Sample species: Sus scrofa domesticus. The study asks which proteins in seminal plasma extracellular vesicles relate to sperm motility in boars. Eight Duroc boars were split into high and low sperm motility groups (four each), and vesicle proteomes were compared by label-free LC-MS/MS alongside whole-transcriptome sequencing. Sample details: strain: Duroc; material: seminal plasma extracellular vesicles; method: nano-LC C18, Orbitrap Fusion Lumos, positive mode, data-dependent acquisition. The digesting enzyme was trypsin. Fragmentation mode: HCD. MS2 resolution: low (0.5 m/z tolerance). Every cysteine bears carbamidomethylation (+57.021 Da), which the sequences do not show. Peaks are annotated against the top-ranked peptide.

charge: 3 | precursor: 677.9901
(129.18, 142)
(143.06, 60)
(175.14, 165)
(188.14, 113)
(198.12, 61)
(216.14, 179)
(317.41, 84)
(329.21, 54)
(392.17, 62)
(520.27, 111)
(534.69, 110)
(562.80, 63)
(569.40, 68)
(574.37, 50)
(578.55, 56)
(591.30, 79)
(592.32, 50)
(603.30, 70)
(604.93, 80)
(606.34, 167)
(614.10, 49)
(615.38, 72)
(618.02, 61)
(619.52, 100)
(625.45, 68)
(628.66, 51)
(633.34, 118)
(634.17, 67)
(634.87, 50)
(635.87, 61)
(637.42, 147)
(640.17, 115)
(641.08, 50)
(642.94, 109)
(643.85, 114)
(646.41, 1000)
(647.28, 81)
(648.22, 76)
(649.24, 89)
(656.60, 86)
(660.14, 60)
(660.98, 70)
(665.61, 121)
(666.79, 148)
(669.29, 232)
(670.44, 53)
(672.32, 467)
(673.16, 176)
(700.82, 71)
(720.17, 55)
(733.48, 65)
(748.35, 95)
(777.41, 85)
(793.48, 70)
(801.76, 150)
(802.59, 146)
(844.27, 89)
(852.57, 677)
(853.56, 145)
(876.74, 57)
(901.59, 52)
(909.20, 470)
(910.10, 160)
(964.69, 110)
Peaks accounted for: 175.14 y_1 +R, 392.17 y_3 +CG, 520.27 y_4 +K, 633.34 y_5 +I, 317.41 y_5^2, 748.35 y_6 +D, 733.48 y_12^2, 801.76 y_13^2 +H, 852.57 y_14^2 +T, 909.20 y_15^2 +L, 606.34 y_15^3, 640.17 y_16^3 +T, 216.14 b_2 +NT, 329.21 b_3 +L, 534.69 b_9^2, 642.94 b_11^2 +SE, 615.38 y_5-H2O, 646.41 y_11-H2O^2, 198.12 b_2-H2O, 777.41 b_7-NH3, 188.14 a_2, 672.32 precursor-H2O^3
Best match: NTLTHRACNSEDIKCGR (confidence 99%)
Chemical formula: C79H134N30O29S2 | Calculated mass: 2030.9374 Da | Intensity explained: 55% | Backbone bonds with an ion: 11 of 16 | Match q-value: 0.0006 | Order not shown by the fragments: R6-N9, S10-E11, C15-G16